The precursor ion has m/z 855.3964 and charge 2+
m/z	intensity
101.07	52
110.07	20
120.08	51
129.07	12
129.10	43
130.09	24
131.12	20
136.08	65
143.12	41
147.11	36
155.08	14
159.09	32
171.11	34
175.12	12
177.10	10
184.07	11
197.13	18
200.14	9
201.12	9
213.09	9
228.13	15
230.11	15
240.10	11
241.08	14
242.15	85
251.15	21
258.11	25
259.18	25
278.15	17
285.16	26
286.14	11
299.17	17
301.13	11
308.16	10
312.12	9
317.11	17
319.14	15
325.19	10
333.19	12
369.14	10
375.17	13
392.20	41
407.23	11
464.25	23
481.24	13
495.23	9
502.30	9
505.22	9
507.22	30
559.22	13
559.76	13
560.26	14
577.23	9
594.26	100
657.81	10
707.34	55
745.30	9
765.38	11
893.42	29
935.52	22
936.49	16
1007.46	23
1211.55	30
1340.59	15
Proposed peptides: {"AGLQEGFNWLSDNMK": "99%"}
Modifications: none; Theoretical neutral mass: 1708.7879 Da; Precursor mass error: -5.6 ppm; Bonds covered: 12 of 14; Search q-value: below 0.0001; Precursor neutral mass: 1708.778 Da
Marked peaks:
101.07	52	a2
110.07	20	n/a
120.08	51	F immonium
129.07	12	b2
129.10	43	y1-H2O
130.09	24	y1-NH3
131.12	20	n/a
136.08	65	n/a
143.12	41	int(GL-CO)
147.11	36	y1
155.08	14	n/a
159.09	32	W immonium
171.11	34	int(GL)
175.12	12	n/a
177.10	10	n/a
184.07	11	n/a
197.13	18	n/a
200.14	9	n/a
201.12	9	int(LS)
213.09	9	n/a
228.13	15	n/a
230.11	15	int(QE-CO)
240.10	11	int(QE-H2O)
241.08	14	n/a
242.15	85	b3
251.15	21	n/a
258.11	25	int(QE)
259.18	25	n/a
278.15	17	y2
285.16	26	n/a
286.14	11	n/a
299.17	17	int(GLQ)
301.13	11	int(NW)
308.16	10	n/a
312.12	9	n/a
317.11	17	int(SDN)
319.14	15	int(GFN)
325.19	10	n/a
333.19	12	n/a
369.14	10	n/a
375.17	13	y3-NH3
392.20	41	y3
407.23	11	n/a
464.25	23	n/a
481.24	13	b5-H2O
495.23	9	y8-H2O^2
502.30	9	n/a
505.22	9	int(GFNW)
507.22	30	y4
559.22	13	n/a
559.76	13	n/a
560.26	14	n/a
577.23	9	y5-NH3
594.26	100	y5
657.81	10	n/a
707.34	55	y6
745.30	9	n/a
765.38	11	n/a
893.42	29	y7
935.52	22	n/a
936.49	16	n/a
1007.46	23	y8
1211.55	30	y10
1340.59	15	y11

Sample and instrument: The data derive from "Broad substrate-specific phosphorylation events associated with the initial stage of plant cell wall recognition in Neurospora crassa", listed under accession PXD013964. The sample comes from Neurospora crassa. Sample details: strain: FGSC 2489; genotype: wild type; medium: Vogel's salts, pre-grown on 2% sucrose; treatment: cellobiose; dose: 0.5%; time: 2 minute. The digestion used trypsin. Measured on Q Exactive.